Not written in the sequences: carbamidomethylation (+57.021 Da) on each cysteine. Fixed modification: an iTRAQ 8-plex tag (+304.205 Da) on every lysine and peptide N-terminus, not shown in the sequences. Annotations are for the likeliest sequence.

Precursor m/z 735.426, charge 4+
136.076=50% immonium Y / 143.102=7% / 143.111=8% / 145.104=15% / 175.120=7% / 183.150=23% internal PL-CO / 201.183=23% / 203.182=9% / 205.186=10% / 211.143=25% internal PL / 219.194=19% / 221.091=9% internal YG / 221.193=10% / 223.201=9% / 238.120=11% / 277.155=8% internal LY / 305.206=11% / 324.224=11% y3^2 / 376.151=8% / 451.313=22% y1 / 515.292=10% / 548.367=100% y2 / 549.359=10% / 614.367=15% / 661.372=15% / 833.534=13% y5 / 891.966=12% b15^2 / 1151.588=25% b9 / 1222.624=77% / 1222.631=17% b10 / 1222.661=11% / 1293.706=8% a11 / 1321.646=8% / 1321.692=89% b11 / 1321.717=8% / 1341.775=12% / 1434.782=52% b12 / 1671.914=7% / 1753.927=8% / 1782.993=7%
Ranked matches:
  SRPSSTSSGAVLYGQPLLVSVPK, fairly confident
Modifications: only the fixed ones
Elemental formula: C117[13C]14H220N34[15N]2O39
Source protein: Ubiquitin carboxyl-terminal hydrolase (USP4, A0ABI7ZS86)
Observed mass: 2937.675 Da

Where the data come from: The sample under study is from Felis catus. Recorded for this sample: time: 7 days post-infection. Proteolysis: trypsin. Measured on TripleTOF 5600.